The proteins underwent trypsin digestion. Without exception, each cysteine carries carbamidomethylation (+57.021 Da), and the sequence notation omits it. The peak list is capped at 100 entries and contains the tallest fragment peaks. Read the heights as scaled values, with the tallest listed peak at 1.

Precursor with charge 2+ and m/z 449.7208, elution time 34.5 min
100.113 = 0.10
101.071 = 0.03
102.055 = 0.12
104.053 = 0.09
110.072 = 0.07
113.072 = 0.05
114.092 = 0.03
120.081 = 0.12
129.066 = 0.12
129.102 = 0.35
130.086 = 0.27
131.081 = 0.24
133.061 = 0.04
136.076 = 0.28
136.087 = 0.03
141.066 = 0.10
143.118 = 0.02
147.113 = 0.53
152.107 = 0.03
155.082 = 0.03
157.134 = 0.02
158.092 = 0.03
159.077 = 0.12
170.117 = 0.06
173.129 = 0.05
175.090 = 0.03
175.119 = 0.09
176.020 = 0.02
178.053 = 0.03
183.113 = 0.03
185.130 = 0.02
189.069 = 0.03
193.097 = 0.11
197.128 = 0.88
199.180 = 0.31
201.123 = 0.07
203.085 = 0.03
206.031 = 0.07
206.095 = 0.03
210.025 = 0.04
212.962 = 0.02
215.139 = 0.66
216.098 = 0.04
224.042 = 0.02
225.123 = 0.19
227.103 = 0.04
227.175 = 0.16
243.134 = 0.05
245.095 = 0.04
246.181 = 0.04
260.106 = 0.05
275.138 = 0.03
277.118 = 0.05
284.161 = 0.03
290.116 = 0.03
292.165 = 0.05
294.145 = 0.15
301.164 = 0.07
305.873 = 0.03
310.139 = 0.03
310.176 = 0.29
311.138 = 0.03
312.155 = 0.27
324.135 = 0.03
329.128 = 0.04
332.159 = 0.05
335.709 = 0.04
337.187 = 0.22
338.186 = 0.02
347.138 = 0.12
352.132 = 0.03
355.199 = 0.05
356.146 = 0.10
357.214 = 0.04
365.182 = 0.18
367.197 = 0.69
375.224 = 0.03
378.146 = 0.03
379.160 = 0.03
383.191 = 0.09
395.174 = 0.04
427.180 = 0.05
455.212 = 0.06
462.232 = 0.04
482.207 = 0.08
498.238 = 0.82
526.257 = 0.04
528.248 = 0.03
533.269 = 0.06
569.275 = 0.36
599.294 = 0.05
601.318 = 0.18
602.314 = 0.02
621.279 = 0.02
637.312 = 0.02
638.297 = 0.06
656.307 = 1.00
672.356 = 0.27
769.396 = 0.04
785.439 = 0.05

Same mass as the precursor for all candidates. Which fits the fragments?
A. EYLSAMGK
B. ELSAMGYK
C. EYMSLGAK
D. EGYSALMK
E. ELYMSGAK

B.

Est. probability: 99%
Marked peaks:
- 102.055: a1+
- 104.053: M immonium
- 129.102: y1-H2O+
- 130.086: y1-NH3+
- 131.081: int SA-CO
- 136.076: Y immonium
- 141.066: int SA-H2O
- 147.113: y1+
- 159.077: int SA
- 173.129: int LS-CO
- 175.090: int AM-CO
- 183.113: int LS-H2O
- 189.069: int MG
- 201.123: int LS
- 203.085: int AM
- 215.139: a2+
- 225.123: b2-H2O+
- 243.134: b2+
- 260.106: int AMG
- 290.116: int SAM
- 292.165: y2-H2O+
- 310.176: y2+
- 312.155: b3-H2O+
- 347.138: int SAMG
- 352.132: int MGY
- 367.197: y3+
- 383.191: b4-H2O+
- 498.238: y4+
- 569.275: y5+
- 638.297: y6-H2O+
- 656.307: y6+
- 769.396: y7+
Another precursor seems to contribute: LLAPEEVK (2+), giving b2+ 227.175, y2+ 246.181, y3+ 375.224, y5+ 601.318, y6+ 672.356, y7+ 785.439